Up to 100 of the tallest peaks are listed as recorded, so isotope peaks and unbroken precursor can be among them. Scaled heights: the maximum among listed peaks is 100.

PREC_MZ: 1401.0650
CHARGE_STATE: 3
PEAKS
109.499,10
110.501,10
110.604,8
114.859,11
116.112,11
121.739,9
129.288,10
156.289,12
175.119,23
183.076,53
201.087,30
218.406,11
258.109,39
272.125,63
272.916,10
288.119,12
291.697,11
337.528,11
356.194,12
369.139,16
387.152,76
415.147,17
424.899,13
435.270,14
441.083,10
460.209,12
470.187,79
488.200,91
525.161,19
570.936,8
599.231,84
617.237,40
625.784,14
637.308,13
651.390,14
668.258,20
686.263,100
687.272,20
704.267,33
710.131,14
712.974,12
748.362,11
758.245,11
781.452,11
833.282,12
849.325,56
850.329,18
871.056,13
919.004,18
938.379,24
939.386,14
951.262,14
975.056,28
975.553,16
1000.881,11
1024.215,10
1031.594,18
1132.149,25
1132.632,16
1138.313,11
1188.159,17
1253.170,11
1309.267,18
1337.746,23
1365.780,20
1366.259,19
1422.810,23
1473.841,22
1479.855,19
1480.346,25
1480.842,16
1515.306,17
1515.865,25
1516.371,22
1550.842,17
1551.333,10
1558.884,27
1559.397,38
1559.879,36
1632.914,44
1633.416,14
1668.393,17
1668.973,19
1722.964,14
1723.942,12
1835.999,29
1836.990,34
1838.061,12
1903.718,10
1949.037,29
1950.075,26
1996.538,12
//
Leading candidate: [Acetyl]-SAADTESYAFSADINQLLSLIINTFYSNK[iTRAQ8plex]EIFLR (probable)
Mods: acetylation on the N-terminus and an iTRAQ 8-plex tag on K29 | Elemental formula: C184[13C]7H294N45[15N]O60 | Bond coverage: 16 of 33 | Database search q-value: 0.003 | Protein match: Histidine kinase/HSP90-like ATPase domain-containing protein (PHATRDRAFT_55230, B7GES3) | Location: 2-35 | Taxon: Phaeodactylum tricornutum | Neutral mass: 4200.173 Da
Interpreted peaks:
* 175.119 = y1
* 435.270 = y3
* 1473.841 = y9
* 1835.999 = y12
* 975.056 = y13++
* 1031.594 = y14++
* 1365.780 = y20++
* 1479.855 = y22++
* 1558.884 = y24++
* 201.087 = b2
* 272.125 = b3
* 387.152 = b4
* 488.200 = b5
* 617.237 = b6
* 704.267 = b7
* 938.379 = b9
* 183.076 = b2-H2O
* 369.139 = b4-H2O
* 470.187 = b5-H2O
* 599.231 = b6-H2O
* 686.263 = b7-H2O
* 849.325 = b8-H2O
* 258.109 = AAD internal
* 288.119 = ADT internal
* 356.194 = INQ internal
* 116.112 = reporter
* 687.272 = b7-H2O isotope
* 850.329 = b8-H2O isotope
* 939.386 = b9 isotope
* 975.553 = y13++ isotope
* 1480.346 = y22++ isotope
* 1480.842 = y22++ 2nd isotope
* 1559.397 = y24++ isotope
* 1836.990 = y12 isotope

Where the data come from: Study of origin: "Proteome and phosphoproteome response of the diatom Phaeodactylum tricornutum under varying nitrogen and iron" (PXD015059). Source organism: Phaeodactylum tricornutum. Protease for the digest: trypsin. What were the spectra measured on? LTQ Orbitrap Velos.